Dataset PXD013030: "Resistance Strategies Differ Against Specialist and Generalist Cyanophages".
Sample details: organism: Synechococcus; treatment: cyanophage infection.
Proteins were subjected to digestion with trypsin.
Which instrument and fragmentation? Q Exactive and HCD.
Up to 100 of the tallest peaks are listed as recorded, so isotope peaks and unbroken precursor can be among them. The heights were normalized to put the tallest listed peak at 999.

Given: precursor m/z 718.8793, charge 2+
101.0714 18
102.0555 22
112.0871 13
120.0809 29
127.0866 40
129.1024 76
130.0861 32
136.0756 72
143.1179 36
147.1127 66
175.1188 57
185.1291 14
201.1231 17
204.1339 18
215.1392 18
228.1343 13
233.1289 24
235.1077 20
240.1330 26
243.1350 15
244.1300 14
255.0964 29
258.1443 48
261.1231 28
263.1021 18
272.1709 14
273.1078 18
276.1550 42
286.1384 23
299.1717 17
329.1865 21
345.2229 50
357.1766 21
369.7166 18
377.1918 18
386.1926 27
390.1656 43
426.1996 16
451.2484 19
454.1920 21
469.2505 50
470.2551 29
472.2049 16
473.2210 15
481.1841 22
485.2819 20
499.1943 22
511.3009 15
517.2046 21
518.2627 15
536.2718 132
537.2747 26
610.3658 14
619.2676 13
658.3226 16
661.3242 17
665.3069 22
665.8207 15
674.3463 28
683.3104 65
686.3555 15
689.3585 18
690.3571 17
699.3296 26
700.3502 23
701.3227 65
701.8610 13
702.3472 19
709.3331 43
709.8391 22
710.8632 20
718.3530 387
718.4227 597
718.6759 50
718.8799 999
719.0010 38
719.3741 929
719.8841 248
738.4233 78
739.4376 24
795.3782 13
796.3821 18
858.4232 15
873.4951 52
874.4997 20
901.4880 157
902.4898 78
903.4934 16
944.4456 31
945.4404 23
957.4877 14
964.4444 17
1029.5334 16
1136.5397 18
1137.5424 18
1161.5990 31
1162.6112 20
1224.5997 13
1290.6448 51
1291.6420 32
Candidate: (cam)-RPVTVQYPYEK - 65%
Explained peaks:
- imm(Q), 101.07
- imm(E), 102.06
- imm(R-17), 112.09
- y1-18, 129.10
- y1-17, 130.09
- imm(Y), 136.08
- y1, 147.11
- y2-18, 258.14
- y2, 276.16
- b6^2, 369.72
- internal PYE, 390.17
- b7^2, 451.25
- b4, 511.30
- y4-18, 518.26
- y4, 536.27
- y4 iso1, 537.27
- b5, 610.37
- y5, 699.33
- prec^2, 718.88
- b6, 738.42
- a7, 873.50
- a7 iso1, 874.50
- b7, 901.49
- b7 iso1, 902.49
- b7 iso2, 903.49
- b9, 1161.60
- b9 iso1, 1162.61
- b10, 1290.64
- b10 iso1, 1291.64